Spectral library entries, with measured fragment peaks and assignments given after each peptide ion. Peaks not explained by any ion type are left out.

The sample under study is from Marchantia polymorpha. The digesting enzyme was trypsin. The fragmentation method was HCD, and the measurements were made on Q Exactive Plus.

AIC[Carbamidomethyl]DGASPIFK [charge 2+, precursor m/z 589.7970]
101.07	6	internal GA-CO
120.08	24	Imm-F
129.07	6	internal GA
129.10	43	y1-H2O
130.09	19	y1-NH3
131.08	10	internal AS-CO
133.04	40	Imm-C(cam)
147.11	33	y1
157.13	100	a2
159.08	8	internal AS
185.09	8	internal SP
185.13	32	b2
276.06	21	internal C[Carbamidomethyl]D
276.17	6	y2-H2O
294.18	27	y2
333.08	6	internal C[Carbamidomethyl]DG
358.21	8	internal PIF
488.73	11	y9-H2O^2
497.74	11	y9^2
504.32	25	y4
719.40	34	y7
816.43	6	y8-H2O
834.43	40	y8
994.47	46	y9
Match confidence: 99%